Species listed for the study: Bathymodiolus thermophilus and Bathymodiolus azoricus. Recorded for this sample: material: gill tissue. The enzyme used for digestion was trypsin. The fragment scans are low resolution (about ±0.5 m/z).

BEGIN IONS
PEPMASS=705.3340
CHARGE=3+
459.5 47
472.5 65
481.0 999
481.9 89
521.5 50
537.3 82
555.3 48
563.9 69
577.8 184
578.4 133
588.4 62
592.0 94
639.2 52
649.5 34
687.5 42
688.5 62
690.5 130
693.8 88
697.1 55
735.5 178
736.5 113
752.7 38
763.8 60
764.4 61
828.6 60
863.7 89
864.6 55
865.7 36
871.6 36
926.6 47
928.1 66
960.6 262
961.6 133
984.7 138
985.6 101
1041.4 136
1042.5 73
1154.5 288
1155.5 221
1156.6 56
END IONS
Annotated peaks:
588.4: y5
735.5: y6 +F
960.6: y8 +PQ
481.0: y8^2+
537.3: y9^2+ +L
1041.4: b8
1154.5: b9 +L
577.8: b9^2+
690.5: b11^2+ +PQ
828.6: b13^2+ +FE
928.1: b15^2+ +AQ
984.7: b16^2+ +L
961.6: y8 13C
1042.5: b8 13C
1155.5: b9 13C
Rank 1: DSEHYFFDLPQFEAQLK
Match probability: 99%
PTMs: none
Calculated monoisotopic mass: 2112.9793 Da
Precursor error: +0.4 ppm